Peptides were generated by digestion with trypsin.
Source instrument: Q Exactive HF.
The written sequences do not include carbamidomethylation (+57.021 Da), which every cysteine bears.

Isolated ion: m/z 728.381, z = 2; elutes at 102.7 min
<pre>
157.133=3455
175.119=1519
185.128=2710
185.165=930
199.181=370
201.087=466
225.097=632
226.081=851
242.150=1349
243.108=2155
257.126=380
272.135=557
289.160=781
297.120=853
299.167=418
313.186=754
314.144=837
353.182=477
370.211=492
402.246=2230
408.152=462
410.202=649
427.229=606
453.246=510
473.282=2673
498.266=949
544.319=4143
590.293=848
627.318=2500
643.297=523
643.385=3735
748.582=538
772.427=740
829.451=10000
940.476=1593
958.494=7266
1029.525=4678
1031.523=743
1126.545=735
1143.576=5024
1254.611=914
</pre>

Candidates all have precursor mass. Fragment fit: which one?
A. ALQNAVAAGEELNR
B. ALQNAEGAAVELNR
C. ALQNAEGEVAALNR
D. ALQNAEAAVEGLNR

C

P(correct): 99%
Marked peaks: y1+ 175.12 | y2+ 289.16 | y3+ 402.25 | y4+ 473.28 | y5+ 544.32 | y6+ 643.39 | y7+ 772.43 | y8+ 829.45 | y9+ 958.49 | y10+ 1029.53 | y11+ 1143.58 | b2+ 185.13 | b3+ 313.19 | b4+ 427.23 | b5+ 498.27 | y2-NH3+ 272.14 | y9-H2O+ 940.48 | y11-NH3+ 1126.55 | y12-NH3+ 1254.61 | b4-NH3+ 410.20 | a2+ 157.13 | int. AE 201.09 | int. LQ 242.15 | int. QN 243.11 | int. QNA 314.14